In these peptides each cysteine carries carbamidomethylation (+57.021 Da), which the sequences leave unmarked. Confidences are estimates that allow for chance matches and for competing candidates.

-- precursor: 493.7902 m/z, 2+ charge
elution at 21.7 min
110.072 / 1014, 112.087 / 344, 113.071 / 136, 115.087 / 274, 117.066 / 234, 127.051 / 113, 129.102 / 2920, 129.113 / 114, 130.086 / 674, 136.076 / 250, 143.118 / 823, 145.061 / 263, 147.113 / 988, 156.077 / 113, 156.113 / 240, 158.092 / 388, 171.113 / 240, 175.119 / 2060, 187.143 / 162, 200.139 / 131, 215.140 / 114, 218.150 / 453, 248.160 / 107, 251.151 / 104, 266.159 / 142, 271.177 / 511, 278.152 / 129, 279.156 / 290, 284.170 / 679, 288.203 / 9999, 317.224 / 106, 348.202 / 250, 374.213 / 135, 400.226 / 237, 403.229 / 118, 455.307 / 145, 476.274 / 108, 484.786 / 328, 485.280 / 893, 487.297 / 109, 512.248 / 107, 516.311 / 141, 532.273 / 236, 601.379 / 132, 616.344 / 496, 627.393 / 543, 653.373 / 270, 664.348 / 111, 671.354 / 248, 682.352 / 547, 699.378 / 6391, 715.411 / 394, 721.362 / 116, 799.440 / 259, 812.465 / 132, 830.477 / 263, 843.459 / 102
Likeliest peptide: GLKREDLR
Probability correct: 0.99
Mods: none | Molecular formula: C41H75N15O13 | Calculated mass: 985.5669 Da | Precursor error: -1.0 ppm | Intensity explained: 64% | Backbone bonds with an ion: 5 of 7 | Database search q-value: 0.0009 | Order not fixed by the main ion series: G1-L2, K3-R4
Fragment annotation: 288.20: y2, 699.38: b6, 175.12: y1, 485.28: precursor-NH3 2+, 143.12: a2, 682.35: b6-NH3, 271.18: y2-NH3, 158.09: y1-NH3, 112.09: Imm-R-NH3, 484.79: precursor-H2O 2+, 799.44: y6-NH3, 171.11: b2, 400.23: y6-NH3 2+, 532.27: y4, 455.31: b4, 812.47: b7, 403.23: y3, 129.11: Imm-R

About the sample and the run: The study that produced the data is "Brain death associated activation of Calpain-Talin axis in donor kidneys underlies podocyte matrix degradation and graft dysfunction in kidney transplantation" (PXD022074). This one is from Homo sapiens. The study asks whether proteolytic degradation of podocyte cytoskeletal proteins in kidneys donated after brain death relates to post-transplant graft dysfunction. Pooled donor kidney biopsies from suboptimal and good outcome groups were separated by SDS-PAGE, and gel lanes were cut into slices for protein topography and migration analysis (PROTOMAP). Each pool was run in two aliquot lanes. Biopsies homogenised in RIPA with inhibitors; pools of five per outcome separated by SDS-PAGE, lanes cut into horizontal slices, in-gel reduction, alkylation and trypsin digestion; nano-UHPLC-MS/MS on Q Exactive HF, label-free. Recorded for this sample: run type: fraction series; material: kidney cortex biopsy, pooled; fraction: gel slice 14. Digested with trypsin. The instrument in this experiment was Q Exactive HF.